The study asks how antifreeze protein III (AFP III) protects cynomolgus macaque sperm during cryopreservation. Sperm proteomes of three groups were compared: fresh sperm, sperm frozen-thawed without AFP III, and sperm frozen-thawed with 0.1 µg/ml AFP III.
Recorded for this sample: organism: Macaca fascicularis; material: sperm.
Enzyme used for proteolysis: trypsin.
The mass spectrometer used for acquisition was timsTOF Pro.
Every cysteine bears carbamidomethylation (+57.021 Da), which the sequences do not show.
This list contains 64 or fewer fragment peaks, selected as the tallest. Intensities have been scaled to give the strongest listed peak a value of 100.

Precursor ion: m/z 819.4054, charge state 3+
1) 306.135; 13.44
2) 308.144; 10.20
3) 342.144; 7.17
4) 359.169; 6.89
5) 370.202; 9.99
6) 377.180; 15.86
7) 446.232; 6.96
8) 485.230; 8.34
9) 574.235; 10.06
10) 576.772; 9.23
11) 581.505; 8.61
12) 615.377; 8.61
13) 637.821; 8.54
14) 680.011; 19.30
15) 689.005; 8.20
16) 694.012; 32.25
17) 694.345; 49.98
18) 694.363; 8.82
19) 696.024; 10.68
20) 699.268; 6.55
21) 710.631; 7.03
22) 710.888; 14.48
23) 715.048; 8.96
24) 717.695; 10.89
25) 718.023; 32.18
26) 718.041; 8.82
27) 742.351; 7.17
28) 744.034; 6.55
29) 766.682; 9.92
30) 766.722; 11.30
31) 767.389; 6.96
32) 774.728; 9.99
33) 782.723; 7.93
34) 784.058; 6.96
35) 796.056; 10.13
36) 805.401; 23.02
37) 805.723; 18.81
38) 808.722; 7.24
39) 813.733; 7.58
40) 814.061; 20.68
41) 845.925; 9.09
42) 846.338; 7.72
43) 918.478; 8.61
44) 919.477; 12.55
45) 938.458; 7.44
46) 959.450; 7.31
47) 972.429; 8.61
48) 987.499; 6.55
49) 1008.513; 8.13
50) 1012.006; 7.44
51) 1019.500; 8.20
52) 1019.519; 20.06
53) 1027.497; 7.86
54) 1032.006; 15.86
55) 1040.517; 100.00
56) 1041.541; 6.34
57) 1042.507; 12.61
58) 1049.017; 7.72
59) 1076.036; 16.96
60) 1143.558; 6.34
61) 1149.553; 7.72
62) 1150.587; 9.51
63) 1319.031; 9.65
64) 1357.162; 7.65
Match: ASFAPM[+15.9949]EDK[+43.0058]LNQAHLEVQQLK
Match probability: 35%
Also possible: another sequence or form, 65%
Identified fragments: 1040.517: y17^2+, 814.061: precursor-NH3^3+ M+1, 1076.036: y18^2+, 377.180: b4, 1032.006: y17-NH3^2+, 710.888: y12^2+, 766.722: y19^3+, 717.695: y18^3+, 615.377: y5, 918.478: y15^2+, 972.429: b9-CH4SO, 485.230: EVQQ internal, 813.733: precursor-NH3^3+, 359.169: b4-H2O